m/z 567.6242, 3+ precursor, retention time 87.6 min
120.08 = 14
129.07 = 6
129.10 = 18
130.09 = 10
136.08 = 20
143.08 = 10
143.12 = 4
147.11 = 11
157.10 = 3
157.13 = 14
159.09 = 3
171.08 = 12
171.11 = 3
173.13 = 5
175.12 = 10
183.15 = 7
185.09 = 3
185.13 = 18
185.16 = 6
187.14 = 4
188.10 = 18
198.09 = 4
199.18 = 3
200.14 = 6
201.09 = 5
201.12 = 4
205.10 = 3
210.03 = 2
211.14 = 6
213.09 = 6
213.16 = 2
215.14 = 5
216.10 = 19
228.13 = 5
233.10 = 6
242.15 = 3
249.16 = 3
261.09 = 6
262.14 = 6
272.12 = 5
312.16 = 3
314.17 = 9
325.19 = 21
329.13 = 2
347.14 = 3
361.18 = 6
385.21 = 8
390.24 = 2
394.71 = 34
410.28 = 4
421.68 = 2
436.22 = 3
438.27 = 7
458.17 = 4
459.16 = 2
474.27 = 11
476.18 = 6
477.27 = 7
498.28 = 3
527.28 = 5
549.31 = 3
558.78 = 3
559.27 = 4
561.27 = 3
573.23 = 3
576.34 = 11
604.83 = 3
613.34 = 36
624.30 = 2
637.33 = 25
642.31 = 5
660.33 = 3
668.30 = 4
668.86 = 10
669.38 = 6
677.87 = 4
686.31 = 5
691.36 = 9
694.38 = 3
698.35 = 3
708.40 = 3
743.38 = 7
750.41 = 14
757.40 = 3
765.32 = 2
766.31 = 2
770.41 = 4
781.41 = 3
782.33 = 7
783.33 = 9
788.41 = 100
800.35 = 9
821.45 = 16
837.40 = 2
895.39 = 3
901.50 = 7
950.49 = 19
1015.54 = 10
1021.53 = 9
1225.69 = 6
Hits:
- NTMEPLNIPDVSKDK (99%)
Formula: C72H121N19O26S
Monoisotopic mass: 1699.8451 Da
Precursor mass error: +3.3 ppm
Share of listed intensity explained: 56%
Cleavages seen: 13 of 14
Observed mass: 1699.851 Da
Order taken from the database: N1-T2
Peak assignments: 788.41 = y(7) | 613.34 = y(11)(2+) | 394.71 = y(7)(2+) | 325.19 = int PLN | 216.10 = b(2) | 129.10 = y(1)-H2O | 188.10 = a(2) | 147.11 = y(1) | 576.34 = y(5) | 1015.54 = y(9) | 668.86 = y(12)-H2O(2+) | 130.09 = y(1)-NH3 | 691.36 = y(6) | 800.35 = b(7) | 783.33 = b(7)-NH3 | 183.15 = int PL-CO | 901.50 = y(8) | 438.27 = int PLNI | 477.27 = y(4) | 743.38 = y(13)(2+) | 476.18 = b(4) | 233.10 = int TM | 262.14 = y(2) | 261.09 = int ME | 211.14 = int PL | 213.09 = int PD | 200.14 = int LN-CO | 228.13 = int LN | 686.31 = b(6) | 527.28 = int PDVSK | 642.31 = int PDVSKD | 668.30 = b(6)-H2O | 458.17 = b(4)-H2O | 198.09 = b(2)-H2O | 677.87 = y(12)(2+) | 770.41 = y(7)-H2O | 205.10 = int TM-CO | 185.09 = int PD-CO | 604.83 = y(11)-NH3(2+) | 312.16 = int PDV | 573.23 = b(5) | 347.14 = b(3) | 329.13 = b(3)-H2O | 390.24 = y(3)

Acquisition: Derived from Homo sapiens. The sample: material: glioblastoma cell line cells. MS2 fragmentation method: HCD.